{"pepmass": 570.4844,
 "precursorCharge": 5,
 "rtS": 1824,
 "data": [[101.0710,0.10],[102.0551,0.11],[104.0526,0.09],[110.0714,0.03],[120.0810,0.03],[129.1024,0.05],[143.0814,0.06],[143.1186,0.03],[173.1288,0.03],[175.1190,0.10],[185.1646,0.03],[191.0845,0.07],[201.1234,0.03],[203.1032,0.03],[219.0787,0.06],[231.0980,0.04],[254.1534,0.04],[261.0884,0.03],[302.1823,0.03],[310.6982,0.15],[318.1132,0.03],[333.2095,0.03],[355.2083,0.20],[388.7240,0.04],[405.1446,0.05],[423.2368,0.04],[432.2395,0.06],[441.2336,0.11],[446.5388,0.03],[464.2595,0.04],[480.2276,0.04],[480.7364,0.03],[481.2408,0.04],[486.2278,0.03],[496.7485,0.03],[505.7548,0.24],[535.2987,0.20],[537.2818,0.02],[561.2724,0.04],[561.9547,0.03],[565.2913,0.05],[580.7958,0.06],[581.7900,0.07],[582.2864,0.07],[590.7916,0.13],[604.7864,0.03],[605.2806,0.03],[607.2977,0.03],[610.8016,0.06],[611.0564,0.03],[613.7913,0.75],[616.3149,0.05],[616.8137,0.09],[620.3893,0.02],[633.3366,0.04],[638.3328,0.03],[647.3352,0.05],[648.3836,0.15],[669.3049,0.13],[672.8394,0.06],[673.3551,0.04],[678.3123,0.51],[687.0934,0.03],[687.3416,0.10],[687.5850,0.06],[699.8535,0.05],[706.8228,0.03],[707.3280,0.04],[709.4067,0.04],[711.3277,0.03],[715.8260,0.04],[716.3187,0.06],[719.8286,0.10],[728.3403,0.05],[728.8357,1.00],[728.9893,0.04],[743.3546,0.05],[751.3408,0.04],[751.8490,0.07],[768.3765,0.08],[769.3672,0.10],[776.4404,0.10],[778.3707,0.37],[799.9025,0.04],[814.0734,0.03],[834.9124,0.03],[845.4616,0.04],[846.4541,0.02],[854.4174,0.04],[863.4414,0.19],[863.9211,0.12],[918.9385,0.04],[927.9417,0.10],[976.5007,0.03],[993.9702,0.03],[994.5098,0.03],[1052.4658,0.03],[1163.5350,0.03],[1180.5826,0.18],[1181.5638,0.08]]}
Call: LVHNALQSMEGIVTESEEGDSRYKR
Posterior probability: 0.99
Not ruled out: nothing close
Mods: none
Monoisotopic mass: 2847.3821 Da
Precursor error: +1.2 ppm
Matched intensity: 74%
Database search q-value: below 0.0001
Source protein: KH domain-containing protein (CXT95_09190, A0A2N8HZ16)
Species: Akkermansia muciniphila
Measured neutral mass: 2847.386 Da
Order taken from the database: L1-N4, E10-G11, S16-E17, G19-D20, S21-K24
Assigned peaks:
Imm-Q	101.0710
Imm-E	102.0551
Imm-M	104.0526
Imm-H	110.0714
internal VT-CO	173.1288
y1	175.1190
a2	185.1646
internal SM-CO	191.0845
internal VT	201.1234
internal TE-CO	203.1032
internal SM	219.0787
internal TE	231.0980
internal ME	261.0884
internal MEG	318.1132
y5++	355.2083
b7++	388.7240
internal SMEG	405.1446
b8-H2O++	423.2368
b8++	432.2395
y7++	441.2336
b4	464.2595
y12+++	486.2278
y8-H2O++	496.7485
y8++	505.7548
b5	535.2987
y9-H2O++	561.2724
b11-H2O++	581.7900
b11-H2O++ 13C	582.2864
b11++	590.7916
y10-H2O++	604.7864
y10-NH3++	605.2806
y10++	613.7913
a6	620.3893
b12-H2O++	638.3328
b12++	647.3352
b6	648.3836
y11-H2O++	669.3049
y11++	678.3123
y5	709.4067
y12-H2O++	719.8286
y12++	728.8357
y13-H2O++	769.3672
b7	776.4404
y13++	778.3707
y14++	834.9124
b8-H2O	845.4616
b8-NH3	846.4541
y15-H2O++	854.4174
y7-H2O	863.4414
y16-H2O++	918.9385
y16++	927.9417
b9-H2O	976.5007
b9	994.5098
b11	1180.5826

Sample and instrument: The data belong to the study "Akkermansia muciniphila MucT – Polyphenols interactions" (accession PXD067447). This one is from Akkermansia muciniphila ATCC BAA-835. Sample conditions: strain: MucT (ATCC BAA-835); material: cells; medium: basal medium; treatment: vehicle control; time: 21 h. The proteins had been digested by trypsin. The instrument was Orbitrap Exploris 480, and the fragmentation method was HCD.